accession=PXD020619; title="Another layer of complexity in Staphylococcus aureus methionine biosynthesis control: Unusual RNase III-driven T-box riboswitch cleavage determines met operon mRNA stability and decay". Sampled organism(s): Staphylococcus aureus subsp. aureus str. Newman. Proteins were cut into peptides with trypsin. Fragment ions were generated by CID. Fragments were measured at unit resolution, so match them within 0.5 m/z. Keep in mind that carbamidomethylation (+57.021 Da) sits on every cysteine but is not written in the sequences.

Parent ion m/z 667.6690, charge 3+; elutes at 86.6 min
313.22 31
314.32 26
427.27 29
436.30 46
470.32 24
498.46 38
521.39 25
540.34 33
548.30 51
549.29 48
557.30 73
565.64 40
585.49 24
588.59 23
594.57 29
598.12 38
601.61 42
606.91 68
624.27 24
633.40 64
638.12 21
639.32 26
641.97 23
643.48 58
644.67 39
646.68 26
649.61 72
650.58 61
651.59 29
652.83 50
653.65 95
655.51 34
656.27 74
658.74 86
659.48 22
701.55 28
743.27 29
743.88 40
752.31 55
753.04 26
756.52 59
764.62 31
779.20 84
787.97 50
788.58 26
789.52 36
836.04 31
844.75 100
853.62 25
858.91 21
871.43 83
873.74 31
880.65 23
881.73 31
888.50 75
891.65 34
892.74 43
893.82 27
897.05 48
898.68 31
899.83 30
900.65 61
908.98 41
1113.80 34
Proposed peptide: LAEIAYQVNQDTDNIGAR(+10) - 99%
Precursor mass error: +0.7 ppm | Share of listed intensity explained: 33% | Bonds covered: 11 of 17 | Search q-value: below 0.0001 | Protein: ATP-dependent protease ATPase subunit HslU (hslU, A6QGF4) | Residues: 400-417
Assignments: y15++ or b15++ 844.75, y8 871.43, b8 888.50, y10++ 557.30, y11++ 606.91, y7 756.52, y13++ 752.31, y14++ 787.97, y16++ or b17++ 908.98, b5 498.46, b7 789.52, y6 655.51, y5 540.34, y3 313.22, b16++ 873.74, b4 427.27, b14++ 788.58, a5 470.32